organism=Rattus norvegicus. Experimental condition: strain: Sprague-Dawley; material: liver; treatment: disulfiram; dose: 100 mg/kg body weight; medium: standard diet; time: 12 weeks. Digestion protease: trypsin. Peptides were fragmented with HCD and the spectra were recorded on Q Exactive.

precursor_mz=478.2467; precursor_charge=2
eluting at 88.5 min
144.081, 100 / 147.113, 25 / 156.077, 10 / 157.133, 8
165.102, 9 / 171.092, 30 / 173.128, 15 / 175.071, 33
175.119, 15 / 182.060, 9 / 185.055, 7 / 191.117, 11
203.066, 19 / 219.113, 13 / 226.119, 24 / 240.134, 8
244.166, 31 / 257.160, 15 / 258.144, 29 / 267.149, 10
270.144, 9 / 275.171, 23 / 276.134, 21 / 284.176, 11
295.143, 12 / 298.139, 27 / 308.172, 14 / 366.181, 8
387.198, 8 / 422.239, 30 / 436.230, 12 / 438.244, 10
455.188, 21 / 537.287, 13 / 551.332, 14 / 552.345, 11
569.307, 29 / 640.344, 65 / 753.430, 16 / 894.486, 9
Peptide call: DSIAFFQK
Match confidence: near certain, 99%
Modified residues: none; Chemical formula: C45H66N10O13; Monoisotopic mass: 954.4811 Da; Precursor mass error: -2.3 ppm; Cleavages seen: 6 of 7; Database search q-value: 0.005; Organism: Rattus norvegicus; Residues the ladder does not order: D1-S2
Matched peaks: {"147.113": "y1", "175.071": "a2", "185.055": "b2-18", "203.066": "b2", "257.160": "y2-18", "258.144": "y2-17", "275.171": "y2", "298.139": "b3-18", "366.181": "internal AFF", "422.239": "y3", "569.307": "y4", "640.344": "y5", "753.430": "y6"}